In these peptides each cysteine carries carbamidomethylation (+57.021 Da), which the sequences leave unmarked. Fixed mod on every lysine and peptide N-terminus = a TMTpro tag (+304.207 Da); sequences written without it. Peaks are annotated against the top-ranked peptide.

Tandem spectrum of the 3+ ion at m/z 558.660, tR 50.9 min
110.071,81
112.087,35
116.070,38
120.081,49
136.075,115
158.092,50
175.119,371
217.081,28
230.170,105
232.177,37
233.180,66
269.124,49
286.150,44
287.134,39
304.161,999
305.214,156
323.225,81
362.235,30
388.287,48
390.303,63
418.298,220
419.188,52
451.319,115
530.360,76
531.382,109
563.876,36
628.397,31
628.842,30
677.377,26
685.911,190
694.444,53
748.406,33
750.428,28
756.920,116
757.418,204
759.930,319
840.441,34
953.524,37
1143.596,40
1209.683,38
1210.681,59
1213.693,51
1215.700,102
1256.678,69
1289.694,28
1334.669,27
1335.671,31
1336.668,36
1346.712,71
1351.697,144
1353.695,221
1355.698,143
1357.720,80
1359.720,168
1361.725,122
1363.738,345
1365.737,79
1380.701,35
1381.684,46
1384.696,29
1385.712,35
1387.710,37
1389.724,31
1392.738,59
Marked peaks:
* 304.161 = y2+
* 175.119 = y1+
* 418.298 = b1+
* 685.911 = b6++
* 305.214 = tag ion
* 136.075 = imm. Y
* 531.382 = b2+
* 1256.678 = y7+
* 390.303 = a1+
* 694.444 = b3+
* 419.188 = y3+
* 158.092 = y1-NH3+
* 286.150 = y2-H2O+
* 1143.596 = y6+
* 287.134 = y2-NH3+
* 563.876 = b4++
* 112.087 = imm. R-NH3
* 840.441 = internal YKEN(+0.98)
* 628.397 = b5++
* 628.842 = y7++
* 750.428 = b7++
* 677.377 = internal KEN(+0.98)
Candidates:
- IIYKEN(+0.98)ER, 99%
Mods: deamidation on N6 | Elemental formula: C63[13C]14H126N14[15N]4O22 | Intensity explained: 44% | Cleavages seen: 7 of 7 | Species: Homo sapiens | Neutral mass: 1672.958 Da

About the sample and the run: The sample material stems from Homo sapiens. For digestion, trypsin was used. Fragmentation: HCD; instrument: Orbitrap Exploris 480.